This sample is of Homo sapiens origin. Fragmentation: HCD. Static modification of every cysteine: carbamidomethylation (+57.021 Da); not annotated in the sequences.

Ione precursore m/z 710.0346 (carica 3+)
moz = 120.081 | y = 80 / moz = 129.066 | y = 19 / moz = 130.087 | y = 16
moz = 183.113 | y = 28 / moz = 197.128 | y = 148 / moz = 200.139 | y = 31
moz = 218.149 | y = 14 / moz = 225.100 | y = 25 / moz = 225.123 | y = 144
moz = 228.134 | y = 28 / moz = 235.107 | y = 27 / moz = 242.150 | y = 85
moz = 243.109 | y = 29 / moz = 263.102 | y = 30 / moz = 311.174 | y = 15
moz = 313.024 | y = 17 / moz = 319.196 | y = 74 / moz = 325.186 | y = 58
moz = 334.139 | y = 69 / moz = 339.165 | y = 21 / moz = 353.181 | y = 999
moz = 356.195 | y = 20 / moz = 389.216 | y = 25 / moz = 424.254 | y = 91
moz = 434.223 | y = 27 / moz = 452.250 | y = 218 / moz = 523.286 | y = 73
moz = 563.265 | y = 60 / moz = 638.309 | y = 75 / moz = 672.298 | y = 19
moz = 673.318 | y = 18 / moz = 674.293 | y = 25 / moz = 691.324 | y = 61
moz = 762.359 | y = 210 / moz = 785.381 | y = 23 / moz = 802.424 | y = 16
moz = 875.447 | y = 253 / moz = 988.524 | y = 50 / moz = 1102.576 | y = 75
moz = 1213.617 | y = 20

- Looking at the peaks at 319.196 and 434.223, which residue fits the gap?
  The gap equals 115.027 and corresponds to aspartate (D), which has a residue mass of 115.027.

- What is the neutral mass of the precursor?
  2127.082 Da, which is the difference m/z − 1.00728 multiplied by 3.

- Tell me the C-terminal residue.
  Lysine, K.

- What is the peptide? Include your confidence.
  (-17.03)-QLQVADFLQNILAQEDTAK [0.99]

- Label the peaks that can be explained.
  353.181 is b3+ | 875.447 is y8+ | 452.250 is b4+ | 762.359 is y7+ | 197.128 is a2+ | 225.123 is b2+ | 424.254 is a4+ | 242.150 is LQ internal | 120.081 is Imm-F | 1102.576 is y10+ | 638.309 is b6+ | 319.196 is y3+ | 523.286 is b5+ | 334.139 is ADF internal | 691.324 is y6+ | 563.265 is y5+ | 325.186 is a3+ | 988.524 is y9+ | 200.139 is y2-H2O+ | 263.102 is DF internal | 243.109 is QN internal | 228.134 is QV internal | 434.223 is y4+ | 235.107 is DF-CO internal | 674.293 is y6-NH3+ | 389.216 is FLQ internal | 785.381 is b7+ | 356.195 is LQN internal | 1213.617 is y11-NH3+ | 673.318 is y6-H2O+ | 130.087 is y1-NH3+ | 218.149 is y2+

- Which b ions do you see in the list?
  b2, b3, b4, b5, b6 and b7.